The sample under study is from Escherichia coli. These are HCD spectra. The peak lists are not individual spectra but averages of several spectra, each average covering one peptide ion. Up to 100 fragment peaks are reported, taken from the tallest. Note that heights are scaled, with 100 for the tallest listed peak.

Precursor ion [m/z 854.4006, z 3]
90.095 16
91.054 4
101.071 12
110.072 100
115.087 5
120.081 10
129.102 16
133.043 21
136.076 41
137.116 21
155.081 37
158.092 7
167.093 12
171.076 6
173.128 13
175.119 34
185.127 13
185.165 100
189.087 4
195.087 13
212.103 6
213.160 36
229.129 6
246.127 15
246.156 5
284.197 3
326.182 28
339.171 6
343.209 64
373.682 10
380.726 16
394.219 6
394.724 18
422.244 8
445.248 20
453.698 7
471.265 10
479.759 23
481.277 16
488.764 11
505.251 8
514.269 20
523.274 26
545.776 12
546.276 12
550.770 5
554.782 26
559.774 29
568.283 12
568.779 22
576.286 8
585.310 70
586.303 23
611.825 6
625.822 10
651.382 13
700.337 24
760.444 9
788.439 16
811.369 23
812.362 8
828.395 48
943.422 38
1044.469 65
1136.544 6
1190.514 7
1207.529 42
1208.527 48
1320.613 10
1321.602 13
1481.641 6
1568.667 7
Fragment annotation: 175.12 y1+ +R; 246.16 y2+ +A; 343.21 y3+ +P; 471.27 y4+ +Q; 585.31 y5+ +N; 700.34 y6+ +D; 828.40 y7+ +Q; 943.42 y8+ +D; 1044.47 y9+ +T; 1207.53 y10+ +Y; 1320.61 y11+ +L; 213.16 b2+ +LV; 284.20 b3+ +A; 586.30 b6+ +M[Carbamidomethyl]GG; 158.09 y1-NH3+; 229.13 y2-NH3+; 326.18 y3-NH3+; 811.37 y7-NH3+; 1190.51 y10-NH3+; 185.17 a2+; 167.09 int GH-CO; 195.09 int GH; 101.07 Imm-Q; 110.07 Imm-H; 136.08 Imm-Y; 812.36 y7-NH3+ iso1; 1208.53 y10+ iso1; 1321.60 y11+ iso1
Peptide: LVAM[Carbamidomethyl]GGIGHT[Carbamidomethyl]SCLYTDQDNQPAR
Posterior probability: 80%
Other candidates: LVAMGGIGH[Carbamidomethyl]T[Carbamidomethyl]SCLYTDQDNQPAR [20%]
The site of the modification is ambiguous.
Protein's organism: Escherichia coli